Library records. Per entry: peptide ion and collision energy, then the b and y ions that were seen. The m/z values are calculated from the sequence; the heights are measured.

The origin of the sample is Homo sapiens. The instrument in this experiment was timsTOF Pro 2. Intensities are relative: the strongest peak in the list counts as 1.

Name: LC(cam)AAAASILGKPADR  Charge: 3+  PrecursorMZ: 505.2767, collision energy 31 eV
458.236,1.000 "y4"
478.780,0.331 "y9++"
514.298,0.310 "y10++"
558.270,0.190 "b6"
586.331,0.296 "y5"
643.352,0.430 "y6"
756.436,0.845 "y7"
869.520,0.352 "y8"
956.552,0.253 "y9"
1027.589,0.155 "y10"
1098.627,0.218 "y11"
1169.664,0.183 "y12"

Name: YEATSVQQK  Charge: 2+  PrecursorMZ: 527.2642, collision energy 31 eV
275.171,0.345 "y2"
293.113,1.000 "b2"
364.150,0.280 "b3"
403.230,0.440 "y3"
465.198,0.226 "b4"
502.298,0.411 "y4"
589.330,0.232 "y5"
690.378,0.417 "y6"
761.415,0.375 "y7"
890.458,0.440 "y8"

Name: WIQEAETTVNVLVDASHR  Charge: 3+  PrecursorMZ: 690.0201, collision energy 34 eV
312.178,0.603 "y2"
428.229,0.154 "b3"
470.247,0.667 "y4"
505.773,0.756 "y9++"
557.272,1.000 "b4"
585.274,0.539 "y5"
628.309,0.628 "b5"
684.342,0.910 "y6"
757.352,0.410 "b6"
797.426,0.410 "y7"
820.916,0.128 "y15++"
1010.538,0.282 "y9"
1210.654,0.295 "y11"
1311.702,0.167 "y12"

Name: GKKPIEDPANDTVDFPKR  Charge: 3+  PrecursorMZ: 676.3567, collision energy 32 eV
274.171,0.095 "y4++"
400.267,0.467 "y3"
431.743,0.365 "y7++"
489.256,0.175 "y8++"
524.355,0.380 "b5"
525.783,0.270 "b10++"
546.278,0.380 "y9++"
547.335,0.686 "y4"
581.796,0.343 "y10++"
583.296,0.401 "b11++"
630.323,1.000 "y11++"
633.820,0.234 "b12++"
662.362,0.503 "y5"
740.868,0.358 "b14++"
761.430,0.197 "y6"
768.425,0.234 "b7"
857.426,0.080 "y15++"
862.478,0.190 "y7"
921.473,0.328 "y16++"
936.515,0.453 "b9"
977.505,0.277 "y8"
1091.548,0.073 "y9"
1259.638,0.182 "y11"
1374.665,0.438 "y12"
1503.707,0.102 "y13"

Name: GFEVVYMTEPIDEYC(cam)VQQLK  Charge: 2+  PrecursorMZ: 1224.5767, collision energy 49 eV
205.097,0.042 "b2"
260.197,0.258 "y2"
334.140,0.540 "b3"
388.255,0.129 "y3"
433.208,0.766 "b4"
516.314,0.317 "y4"
532.277,0.827 "b5"
615.382,0.170 "y5"
695.340,0.543 "b6"
775.413,0.212 "y6"
826.380,0.365 "b7"
927.428,0.211 "b8"
938.476,0.066 "y7"
1056.471,0.255 "b9"
1067.519,0.107 "y8"
1153.523,0.051 "b10"
1182.546,0.168 "y9"
1266.608,0.048 "b11"
1295.630,0.078 "y10"
1381.634,0.017 "b12"
1392.683,1.000 "y11"
1510.677,0.034 "b13"
1521.725,0.192 "y12"
1622.773,0.336 "y13"
1673.740,0.100 "b14"

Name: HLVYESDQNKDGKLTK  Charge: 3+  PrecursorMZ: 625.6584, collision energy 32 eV
251.150,0.662 "b2"
350.219,0.480 "b3"
361.245,0.273 "y3"
513.282,0.584 "b4"
546.361,0.312 "y5"
617.325,1.000 "y11++"
642.325,0.312 "b5"
661.388,0.624 "y6"
681.847,0.792 "y12++"
763.378,0.312 "y13++"
789.483,0.143 "y7"
814.407,0.559 "b14++"
844.384,0.559 "b7"
869.455,0.545 "y15++"
903.526,0.169 "y8"
1031.584,0.818 "y9"
1146.611,0.130 "y10"